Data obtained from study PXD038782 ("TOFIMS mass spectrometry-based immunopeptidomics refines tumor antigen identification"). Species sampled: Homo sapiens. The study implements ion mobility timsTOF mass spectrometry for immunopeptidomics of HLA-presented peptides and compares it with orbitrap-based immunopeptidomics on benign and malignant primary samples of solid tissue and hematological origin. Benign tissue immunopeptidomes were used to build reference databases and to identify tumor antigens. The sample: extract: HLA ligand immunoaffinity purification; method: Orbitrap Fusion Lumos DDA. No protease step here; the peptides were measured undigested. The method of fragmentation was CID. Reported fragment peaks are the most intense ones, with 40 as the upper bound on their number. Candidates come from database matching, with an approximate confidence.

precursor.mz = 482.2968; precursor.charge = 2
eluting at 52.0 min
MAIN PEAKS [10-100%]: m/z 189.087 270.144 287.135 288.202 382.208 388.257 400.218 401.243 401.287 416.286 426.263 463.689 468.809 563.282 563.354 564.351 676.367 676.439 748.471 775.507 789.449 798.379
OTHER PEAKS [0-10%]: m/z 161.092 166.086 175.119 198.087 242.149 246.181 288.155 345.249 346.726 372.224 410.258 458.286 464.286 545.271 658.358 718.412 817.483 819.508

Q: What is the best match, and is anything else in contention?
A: STVIFAVVK
Probability correct: 0.99

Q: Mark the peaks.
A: [(161.09, "a2"), (189.09, "b2"), (246.18, "y2"), (270.14, "b3-18"), (288.16, "b3"), (345.25, "y3"), (388.26, "y7^2"), (401.24, "b4"), (416.29, "y4"), (563.35, "y5"), (676.44, "y6"), (718.41, "b7"), (775.51, "y7"), (817.48, "b8")]

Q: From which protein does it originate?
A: Melanin-concentrating hormone receptor 1 (MCHR1, Q99705), residues 59 to 67.